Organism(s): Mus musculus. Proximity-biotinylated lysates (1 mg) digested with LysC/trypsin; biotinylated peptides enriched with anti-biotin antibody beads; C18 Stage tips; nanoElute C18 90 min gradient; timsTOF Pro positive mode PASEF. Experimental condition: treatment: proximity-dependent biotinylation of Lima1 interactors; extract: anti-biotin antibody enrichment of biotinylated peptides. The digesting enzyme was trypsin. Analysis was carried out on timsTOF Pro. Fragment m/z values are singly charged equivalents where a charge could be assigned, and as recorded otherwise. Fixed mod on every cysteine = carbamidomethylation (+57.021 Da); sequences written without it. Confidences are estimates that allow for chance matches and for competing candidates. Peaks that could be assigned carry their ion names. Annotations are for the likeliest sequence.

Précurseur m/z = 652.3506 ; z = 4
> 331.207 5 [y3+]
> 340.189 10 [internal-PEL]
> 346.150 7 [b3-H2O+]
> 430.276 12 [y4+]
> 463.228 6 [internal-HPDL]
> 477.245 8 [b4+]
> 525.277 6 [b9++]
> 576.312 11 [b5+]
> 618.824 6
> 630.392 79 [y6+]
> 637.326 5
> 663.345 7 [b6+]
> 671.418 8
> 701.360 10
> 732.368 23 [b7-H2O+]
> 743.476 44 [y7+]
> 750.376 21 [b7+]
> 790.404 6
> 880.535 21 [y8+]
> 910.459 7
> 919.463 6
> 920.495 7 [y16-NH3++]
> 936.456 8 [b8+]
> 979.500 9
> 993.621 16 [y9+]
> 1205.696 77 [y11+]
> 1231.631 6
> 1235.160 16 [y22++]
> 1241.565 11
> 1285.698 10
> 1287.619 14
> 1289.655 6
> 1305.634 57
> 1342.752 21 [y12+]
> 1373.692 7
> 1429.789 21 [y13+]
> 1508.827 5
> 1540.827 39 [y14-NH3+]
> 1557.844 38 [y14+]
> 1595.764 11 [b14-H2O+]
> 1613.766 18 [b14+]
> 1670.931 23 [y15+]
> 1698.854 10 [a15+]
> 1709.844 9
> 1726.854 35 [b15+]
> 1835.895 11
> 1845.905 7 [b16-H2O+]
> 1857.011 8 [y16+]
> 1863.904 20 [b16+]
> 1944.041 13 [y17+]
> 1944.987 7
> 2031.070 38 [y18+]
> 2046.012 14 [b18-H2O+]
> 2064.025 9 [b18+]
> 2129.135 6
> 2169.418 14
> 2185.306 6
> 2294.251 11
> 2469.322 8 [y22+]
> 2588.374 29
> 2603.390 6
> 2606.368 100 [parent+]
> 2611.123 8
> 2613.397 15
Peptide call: HPELVSSWLQSHPDLHLSLVGVR
Assignment confidence: 99%
Lower-ranked matches: nothing close
Modifications: none; Monoisotopic mass: 2605.3765 Da; Precursor error: -1.2 ppm; Backbone bonds with an ion: 17 of 22; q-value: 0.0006; Protein: MTRF1L release factor glutamine methyltransferase (Hemk1, Q921L7)